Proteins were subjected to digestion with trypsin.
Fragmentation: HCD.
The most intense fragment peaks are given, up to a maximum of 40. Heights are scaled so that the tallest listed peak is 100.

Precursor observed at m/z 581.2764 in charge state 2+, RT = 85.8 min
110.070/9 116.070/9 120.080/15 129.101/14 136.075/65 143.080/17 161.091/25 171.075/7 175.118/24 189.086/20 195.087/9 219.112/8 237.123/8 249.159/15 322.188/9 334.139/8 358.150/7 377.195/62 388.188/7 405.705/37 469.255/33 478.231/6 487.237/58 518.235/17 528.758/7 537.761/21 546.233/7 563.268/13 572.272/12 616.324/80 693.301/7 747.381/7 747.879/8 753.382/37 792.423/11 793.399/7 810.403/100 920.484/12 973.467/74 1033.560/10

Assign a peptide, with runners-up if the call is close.
STYGHFFFR
Probability correct: 0.99
Competing matches: n/a

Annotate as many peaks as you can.
110.070 is immonium H, 120.080 is immonium F, 136.075 is immonium Y, 161.091 is a(2), 171.075 is b(2)-18, 175.118 is y(1), 189.086 is b(2), 195.087 is int GH, 322.188 is y(2), 334.139 is b(3)-18, 358.150 is int YGH, 377.195 is y(5)(2+), 405.705 is y(6)(2+), 469.255 is y(3), 487.237 is y(7)(2+), 518.235 is a(5), 528.758 is y(8)-18(2+), 537.761 is y(8)(2+), 546.233 is b(5), 572.272 is precursor-18(2+), 616.324 is y(4), 693.301 is b(6), 753.382 is y(5), 810.403 is y(6), 973.467 is y(7)

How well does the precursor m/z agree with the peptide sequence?
Error in ppm: -1.8 (calculated m/z 581.2774).

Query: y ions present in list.
y1, y2, y3, y4, y5, y6, y7 and y8.